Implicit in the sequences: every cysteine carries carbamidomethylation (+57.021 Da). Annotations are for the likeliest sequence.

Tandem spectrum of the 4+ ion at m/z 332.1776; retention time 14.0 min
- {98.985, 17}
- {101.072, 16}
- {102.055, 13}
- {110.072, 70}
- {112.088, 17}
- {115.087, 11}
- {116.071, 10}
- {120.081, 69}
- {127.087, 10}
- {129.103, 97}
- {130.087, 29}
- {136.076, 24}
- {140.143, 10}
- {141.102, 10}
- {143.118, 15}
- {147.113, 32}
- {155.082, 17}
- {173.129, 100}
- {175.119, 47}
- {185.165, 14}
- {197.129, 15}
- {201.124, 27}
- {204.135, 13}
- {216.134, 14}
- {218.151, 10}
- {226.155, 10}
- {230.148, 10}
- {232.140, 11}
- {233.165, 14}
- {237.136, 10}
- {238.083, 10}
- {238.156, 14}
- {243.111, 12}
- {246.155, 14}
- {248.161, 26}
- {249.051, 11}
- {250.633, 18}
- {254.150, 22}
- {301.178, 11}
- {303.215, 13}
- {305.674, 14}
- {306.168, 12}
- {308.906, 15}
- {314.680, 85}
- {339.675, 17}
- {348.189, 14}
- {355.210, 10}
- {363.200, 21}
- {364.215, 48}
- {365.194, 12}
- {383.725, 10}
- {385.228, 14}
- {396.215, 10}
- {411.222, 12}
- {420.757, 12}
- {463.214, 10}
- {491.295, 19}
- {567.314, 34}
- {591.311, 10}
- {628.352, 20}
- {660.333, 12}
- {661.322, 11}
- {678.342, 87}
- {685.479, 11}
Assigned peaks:
147.11  y1
303.22  y2
491.30  y4
628.35  y5
314.68  y5^2+
364.22  y6^2+
420.76  y7^2+
243.11  b2
129.10  y1-18
130.09  y1-17
305.67  y5-18^2+
306.17  y5-17^2+
355.21  y6-18^2+
101.07  immonium Q
110.07  immonium H
112.09  immonium R-17
Best match: NQGDALVHSTRK
Est. probability: 0.99
Elemental formula: C54H92N20O19 | Monoisotopic mass: 1324.6848 Da | Error: -2.6 ppm | Share of listed intensity explained: 35% | Cleavages seen: 7 of 11

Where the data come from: Protein digestion was performed with trypsin. The instrument in this experiment was Q Exactive HF; ions were fragmented by HCD.